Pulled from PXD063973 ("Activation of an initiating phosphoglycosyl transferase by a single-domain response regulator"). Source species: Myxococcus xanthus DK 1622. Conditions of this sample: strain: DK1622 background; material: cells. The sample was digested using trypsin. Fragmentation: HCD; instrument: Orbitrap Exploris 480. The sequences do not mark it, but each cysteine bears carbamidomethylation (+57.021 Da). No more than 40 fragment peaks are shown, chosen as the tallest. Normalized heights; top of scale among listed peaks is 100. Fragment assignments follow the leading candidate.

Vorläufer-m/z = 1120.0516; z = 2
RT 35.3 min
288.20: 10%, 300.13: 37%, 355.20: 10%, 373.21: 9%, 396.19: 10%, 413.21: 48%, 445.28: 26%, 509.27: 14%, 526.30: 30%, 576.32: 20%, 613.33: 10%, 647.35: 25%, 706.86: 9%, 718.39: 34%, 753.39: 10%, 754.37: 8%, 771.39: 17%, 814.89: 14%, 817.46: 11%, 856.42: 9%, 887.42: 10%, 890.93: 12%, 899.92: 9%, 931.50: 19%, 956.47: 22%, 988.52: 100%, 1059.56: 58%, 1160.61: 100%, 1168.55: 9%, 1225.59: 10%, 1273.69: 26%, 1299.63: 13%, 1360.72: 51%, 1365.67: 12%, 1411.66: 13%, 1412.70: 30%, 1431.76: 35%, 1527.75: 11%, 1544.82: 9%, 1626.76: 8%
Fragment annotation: y2 +LR at 288.20, y10 at 1168.55, y11 +G at 1225.59, y13 +DA at 1411.66, b4 at 373.21, b4-H2O at 355.20
Putative IDs:
1. SIATLQDVDAGTMTFDGIDLR	good
PTMs: none
Precursor mass error: +2.2 ppm
Matched intensity: 7%
Backbone bonds with an ion: 5 of 20
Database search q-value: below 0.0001
Precursor neutral mass: 2238.089 Da